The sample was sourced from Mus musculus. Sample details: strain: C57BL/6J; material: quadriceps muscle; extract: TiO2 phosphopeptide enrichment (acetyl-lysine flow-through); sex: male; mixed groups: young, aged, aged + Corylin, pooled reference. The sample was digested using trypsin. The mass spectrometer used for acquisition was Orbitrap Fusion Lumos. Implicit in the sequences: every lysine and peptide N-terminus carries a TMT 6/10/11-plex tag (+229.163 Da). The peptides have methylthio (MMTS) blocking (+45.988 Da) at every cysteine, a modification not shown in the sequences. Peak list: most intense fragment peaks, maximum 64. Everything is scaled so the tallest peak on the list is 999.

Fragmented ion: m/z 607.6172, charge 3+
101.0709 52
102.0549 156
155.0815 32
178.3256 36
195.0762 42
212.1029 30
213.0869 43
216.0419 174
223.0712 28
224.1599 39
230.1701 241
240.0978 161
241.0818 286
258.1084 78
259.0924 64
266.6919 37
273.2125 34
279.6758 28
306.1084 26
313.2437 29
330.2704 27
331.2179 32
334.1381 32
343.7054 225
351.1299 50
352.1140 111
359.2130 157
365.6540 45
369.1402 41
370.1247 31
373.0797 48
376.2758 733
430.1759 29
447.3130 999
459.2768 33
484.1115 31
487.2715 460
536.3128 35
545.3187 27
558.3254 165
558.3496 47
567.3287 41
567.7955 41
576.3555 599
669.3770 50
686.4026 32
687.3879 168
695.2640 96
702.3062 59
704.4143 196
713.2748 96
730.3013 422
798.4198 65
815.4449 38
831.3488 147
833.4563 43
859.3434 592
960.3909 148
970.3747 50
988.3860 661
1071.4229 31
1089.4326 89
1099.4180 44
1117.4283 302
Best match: EQY[+79.9663]EEEQEAK
Chance of being right: 0.99
PTMs: phosphorylation on Y3
Calculated mass: 1819.8283 Da
Intensity explained: 86%
Backbone bonds with an ion: 9 of 9
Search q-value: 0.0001
Residues the ladder does not order: none
Peak labels: y2+ (447.3130) | y1+ (376.2758) | b5+ (988.3860) | y3+ (576.3555) | b4+ (859.3434) | b2+ (487.2715) | b3+ (730.3013) | b6+ (1117.4283) | internal EE-H2O (241.0818) | whole tag (230.1701) | y4-H2O++ (343.7054) | y4+ (704.4143) | immonium Y(ph) (216.0419) | y4-NH3+ (687.3879) | internal EQ-H2O (240.0978) | b1+ (359.2130) | immonium E (102.0549) | a5+ (960.3909) | a4+ (831.3488) | b3-NH3+ (713.2748) | a6+ (1089.4326) | internal EQ (258.1084) | internal EE (259.0924) | a3+ (702.3062) | immonium Q (101.0709) | b5-H2O+ (970.3747) | internal Y[+79.9663]E (373.0797) | y3-H2O+ (558.3496) | b6-H2O+ (1099.4180) | y5+ (833.4563) | y2++ (224.1599) | y5-H2O+ (815.4449) | a2+ (459.2768) | a1+ (331.2179) | y4-H2O+ (686.4026) | y3-H2O++ (279.6758)